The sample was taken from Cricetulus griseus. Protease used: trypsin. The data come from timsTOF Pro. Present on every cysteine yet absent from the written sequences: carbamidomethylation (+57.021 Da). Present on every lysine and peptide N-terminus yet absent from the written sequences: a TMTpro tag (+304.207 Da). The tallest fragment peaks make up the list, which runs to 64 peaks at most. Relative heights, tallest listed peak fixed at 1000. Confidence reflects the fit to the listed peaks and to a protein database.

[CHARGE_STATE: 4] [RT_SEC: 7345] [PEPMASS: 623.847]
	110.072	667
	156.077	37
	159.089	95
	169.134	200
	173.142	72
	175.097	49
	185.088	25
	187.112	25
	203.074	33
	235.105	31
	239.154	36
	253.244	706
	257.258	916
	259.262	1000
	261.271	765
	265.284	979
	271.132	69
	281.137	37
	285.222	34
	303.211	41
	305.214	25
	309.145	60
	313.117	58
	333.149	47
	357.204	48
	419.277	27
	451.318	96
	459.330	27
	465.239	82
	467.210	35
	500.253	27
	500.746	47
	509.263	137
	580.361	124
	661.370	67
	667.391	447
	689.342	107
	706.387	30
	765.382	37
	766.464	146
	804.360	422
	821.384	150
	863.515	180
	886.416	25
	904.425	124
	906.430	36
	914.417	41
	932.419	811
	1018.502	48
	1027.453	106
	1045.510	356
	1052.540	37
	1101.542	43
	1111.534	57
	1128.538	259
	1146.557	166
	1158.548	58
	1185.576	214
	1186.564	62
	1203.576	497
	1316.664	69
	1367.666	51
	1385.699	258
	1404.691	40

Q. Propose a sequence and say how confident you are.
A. CHSDQLTGLSLLPVSEK (99%)

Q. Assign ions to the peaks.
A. 110.072 H immonium, 305.214 whole tag, 451.318 y1, 465.239 b1, 580.361 y2, 667.391 y3, 689.342 b3, 766.464 y4, 804.360 b4, 863.515 y5, 904.425 a5, 914.417 b5-H2O, 932.419 b5, 1045.510 b6, 1128.538 b7-H2O, 1146.557 b7, 1185.576 b8-H2O, 1186.564 b8-NH3, 1203.576 b8, 1316.664 b9, 1385.699 b10-H2O

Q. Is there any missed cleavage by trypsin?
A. No, none.

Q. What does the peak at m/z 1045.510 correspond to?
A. For m/z 1045.510, the assignment is b6: the first 6 residues (CHSDQL), charge 1+.